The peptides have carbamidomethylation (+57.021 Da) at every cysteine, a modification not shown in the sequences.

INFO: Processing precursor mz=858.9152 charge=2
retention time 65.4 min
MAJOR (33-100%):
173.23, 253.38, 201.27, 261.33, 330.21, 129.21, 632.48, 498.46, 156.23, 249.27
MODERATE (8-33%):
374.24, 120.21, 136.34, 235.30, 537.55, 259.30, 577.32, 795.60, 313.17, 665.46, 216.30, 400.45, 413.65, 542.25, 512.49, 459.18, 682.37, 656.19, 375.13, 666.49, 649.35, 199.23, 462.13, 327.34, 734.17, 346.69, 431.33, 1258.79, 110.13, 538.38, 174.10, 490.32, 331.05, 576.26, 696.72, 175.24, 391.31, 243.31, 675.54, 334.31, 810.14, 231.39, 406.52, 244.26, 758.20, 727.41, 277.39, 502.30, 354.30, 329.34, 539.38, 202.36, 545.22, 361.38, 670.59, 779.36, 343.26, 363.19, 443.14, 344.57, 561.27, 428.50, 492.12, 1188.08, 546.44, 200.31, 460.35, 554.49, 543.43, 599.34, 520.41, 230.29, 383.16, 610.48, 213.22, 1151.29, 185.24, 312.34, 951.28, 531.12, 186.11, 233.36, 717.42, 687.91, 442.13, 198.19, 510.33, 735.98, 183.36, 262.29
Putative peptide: SIEEACFTLQ[+0.9840]YLNK [0.55]; SIEEACFTLQYLN[+0.9840]K [0.35]
Same sequence; the site is what is uncertain.
Neutral mass: 1715.816 Da
Peak annotations (top candidate):
* 261.33 = y2
* 374.24 = y3
* 537.55 = y4
* 779.36 = y6
* 1258.79 = y10
* 201.27 = b2
* 330.21 = b3
* 459.18 = b4
* 129.21 = y1-18
* 243.31 = y2-18
* 520.41 = y4-17
* 183.36 = b2-18
* 312.34 = b3-18
* 512.49 = b5-18
* 173.23 = a2
* 431.33 = a4
* 502.30 = a5
* 120.21 = imm. F
* 136.34 = imm. Y

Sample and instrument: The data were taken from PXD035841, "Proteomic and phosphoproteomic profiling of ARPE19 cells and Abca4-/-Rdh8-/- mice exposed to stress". The study's record names Homo sapiens and Mus musculus. Experimental condition: genotype: Abca4-/-Rdh8-/- double knockout; material: retina. Proteolysis: trypsin. Fragmentation by HCD; spectra measured on Orbitrap Fusion Lumos. Fragment m/z values are accurate only to about 0.5.